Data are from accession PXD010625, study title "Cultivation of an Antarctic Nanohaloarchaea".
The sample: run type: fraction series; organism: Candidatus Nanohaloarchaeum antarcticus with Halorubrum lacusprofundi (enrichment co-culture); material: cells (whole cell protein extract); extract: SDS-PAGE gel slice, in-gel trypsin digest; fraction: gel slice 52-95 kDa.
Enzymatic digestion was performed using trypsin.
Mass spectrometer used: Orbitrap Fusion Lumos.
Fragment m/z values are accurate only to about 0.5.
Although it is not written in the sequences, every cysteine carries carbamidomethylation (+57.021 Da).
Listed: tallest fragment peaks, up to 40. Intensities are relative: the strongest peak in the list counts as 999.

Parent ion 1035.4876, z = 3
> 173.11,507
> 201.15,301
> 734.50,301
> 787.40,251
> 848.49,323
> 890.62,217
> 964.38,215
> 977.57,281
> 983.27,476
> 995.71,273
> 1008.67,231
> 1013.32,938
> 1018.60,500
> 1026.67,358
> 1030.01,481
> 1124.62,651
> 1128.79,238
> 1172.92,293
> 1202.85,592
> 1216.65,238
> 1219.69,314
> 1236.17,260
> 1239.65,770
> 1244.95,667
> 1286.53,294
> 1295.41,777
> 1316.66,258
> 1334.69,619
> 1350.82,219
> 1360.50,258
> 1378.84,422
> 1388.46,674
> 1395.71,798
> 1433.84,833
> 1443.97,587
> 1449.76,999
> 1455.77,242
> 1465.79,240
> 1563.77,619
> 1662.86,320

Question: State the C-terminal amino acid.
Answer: Lysine, written K.

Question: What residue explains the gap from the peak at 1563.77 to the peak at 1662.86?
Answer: The separation is 99.09, consistent with valine (V) at residue mass 99.07.

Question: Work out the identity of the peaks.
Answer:
ion	m/z
y7	734.50
y8	848.49
y9	977.57
y10	1124.62
y11	1239.65
y13	1449.76
y14	1563.77
y15	1662.86
y17^2+	964.38
y18^2+	1013.32
y21^2+	1172.92
y23^2+	1244.95
y24^2+	1295.41
y26^2+	1388.46
b2	201.15
y12-H2O	1334.69
y25-H2O^2+	1350.82
a2	173.11
y20^2+ or b21^2+	1128.79

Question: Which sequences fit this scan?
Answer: TVEGETGSSTMPHKVNPIDFENSEGNLSK
Confidence: high